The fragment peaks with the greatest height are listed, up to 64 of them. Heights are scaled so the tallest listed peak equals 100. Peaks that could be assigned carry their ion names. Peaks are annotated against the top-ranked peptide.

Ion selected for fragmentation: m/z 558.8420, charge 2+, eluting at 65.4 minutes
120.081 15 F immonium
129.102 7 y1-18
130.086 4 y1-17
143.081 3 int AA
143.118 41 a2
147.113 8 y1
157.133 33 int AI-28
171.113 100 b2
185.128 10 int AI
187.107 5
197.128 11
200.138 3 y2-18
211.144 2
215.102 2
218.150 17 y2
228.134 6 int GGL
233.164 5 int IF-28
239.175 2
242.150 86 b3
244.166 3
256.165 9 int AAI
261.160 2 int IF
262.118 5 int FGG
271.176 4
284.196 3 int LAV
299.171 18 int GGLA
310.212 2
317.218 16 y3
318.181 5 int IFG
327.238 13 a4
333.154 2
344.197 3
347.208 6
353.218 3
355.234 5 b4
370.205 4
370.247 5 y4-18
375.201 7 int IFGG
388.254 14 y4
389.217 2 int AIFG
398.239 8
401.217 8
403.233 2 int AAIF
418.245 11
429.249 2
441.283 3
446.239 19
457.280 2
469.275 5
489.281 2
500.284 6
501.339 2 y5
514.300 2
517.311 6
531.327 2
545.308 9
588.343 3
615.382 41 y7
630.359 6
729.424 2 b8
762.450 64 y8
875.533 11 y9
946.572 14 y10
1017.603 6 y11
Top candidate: VAAIFGGLAVAK
Match confidence: firm, 99%
Modifications: none
Mass error: -0.7 ppm
Share of listed intensity explained: 80%
Cleavages seen: 10 of 11
Neutral mass: 1115.669 Da

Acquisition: Species of origin: Drosophila melanogaster. The enzyme used for digestion was trypsin. Precursors were fragmented using HCD; instrument: Q Exactive.